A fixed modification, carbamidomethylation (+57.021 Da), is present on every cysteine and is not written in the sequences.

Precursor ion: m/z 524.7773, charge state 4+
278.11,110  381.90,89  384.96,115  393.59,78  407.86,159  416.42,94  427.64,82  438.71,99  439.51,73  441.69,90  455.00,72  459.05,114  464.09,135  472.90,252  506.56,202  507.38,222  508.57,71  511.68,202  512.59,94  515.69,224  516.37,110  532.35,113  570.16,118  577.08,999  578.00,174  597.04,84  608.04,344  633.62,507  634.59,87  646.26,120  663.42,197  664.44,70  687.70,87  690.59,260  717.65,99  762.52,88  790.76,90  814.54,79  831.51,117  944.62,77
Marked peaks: 381.90 (y6^2) | 416.42 (b7^2) | 472.90 (b8^2) | 532.35 (y4) | 577.08 (y9^2) | 608.04 (y15^3) | 633.62 (y10^2) | 646.26 (y16^3 or y5-17) | 663.42 (y5) | 664.44 (y5 isotope) | 690.59 (y11^2) | 717.65 (b12^2) | 762.52 (y6) | 790.76 (y13^2) | 814.54 (b7-17) | 831.51 (b7) | 944.62 (b8)
ID: CDIKSLNLLYNVMTKQR (prob. 99%)
Modified residues: only the fixed ones; Molecular formula: C90H154N26O27S2; Calculated mass: 2095.0918 Da; Error: -5.6 ppm; Matched intensity: 56%; Backbone bonds with an ion: 8 of 16; Organism: Bacillus subtilis; Observed mass: 2095.080 Da

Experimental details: This one is from Bacillus subtilis subsp. subtilis str. 168. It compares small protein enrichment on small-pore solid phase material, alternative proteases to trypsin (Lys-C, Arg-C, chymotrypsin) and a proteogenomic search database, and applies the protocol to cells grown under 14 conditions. Sample details: strain: 168 trp+; material: cells (intracellular proteins); extract: Arg-C digest; method: LTQ Orbitrap Elite, CID. Enzyme used for proteolysis: trypsin. Frag. method: CID. Low-resolution MS/MS; allow 0.5 m/z on fragment masses.